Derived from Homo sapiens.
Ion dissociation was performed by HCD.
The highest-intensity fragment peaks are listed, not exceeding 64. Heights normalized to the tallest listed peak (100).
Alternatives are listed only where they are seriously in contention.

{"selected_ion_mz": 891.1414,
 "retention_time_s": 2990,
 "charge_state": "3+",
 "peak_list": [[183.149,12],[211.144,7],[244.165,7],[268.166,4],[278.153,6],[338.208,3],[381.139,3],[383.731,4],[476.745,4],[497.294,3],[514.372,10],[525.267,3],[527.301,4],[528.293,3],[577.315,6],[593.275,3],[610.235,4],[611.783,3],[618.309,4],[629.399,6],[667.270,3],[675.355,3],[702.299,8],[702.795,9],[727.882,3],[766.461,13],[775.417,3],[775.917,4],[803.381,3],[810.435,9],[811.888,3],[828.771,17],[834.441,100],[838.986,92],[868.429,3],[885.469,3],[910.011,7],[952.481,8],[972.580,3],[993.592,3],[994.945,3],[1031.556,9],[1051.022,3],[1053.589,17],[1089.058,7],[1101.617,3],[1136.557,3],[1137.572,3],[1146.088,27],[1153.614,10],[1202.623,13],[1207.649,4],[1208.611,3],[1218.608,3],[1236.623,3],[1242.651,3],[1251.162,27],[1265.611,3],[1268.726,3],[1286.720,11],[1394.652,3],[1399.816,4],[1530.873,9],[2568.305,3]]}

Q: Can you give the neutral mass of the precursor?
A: M = (m/z − 1.00728) × 3 = 2670.402 Da.

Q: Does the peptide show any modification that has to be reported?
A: Yes, it has carbamidomethylation on C14.

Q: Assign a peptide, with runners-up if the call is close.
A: {"GIPLNDQDRIPWLC[+57.0215]NLHDILLR": 0.99}

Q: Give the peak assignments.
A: 268.166 (b3), 383.731 (y6^2+), 497.294 (y8^2+), 514.372 (y4), 577.315 (y9^2+), 629.399 (y5), 766.461 (y6), 775.417 (y12^2+), 775.917 (y12^2+ M+1), 834.441 (y20^3+), 885.469 (precursor-17^3+), 910.011 (y14^2+), 993.592 (y8), 1031.556 (y16^2+), 1089.058 (y17^2+), 1137.572 (y18-17^2+), 1146.088 (y18^2+), 1153.614 (y9), 1202.623 (y19^2+), 1242.651 (y20-17^2+), 1251.162 (y20^2+)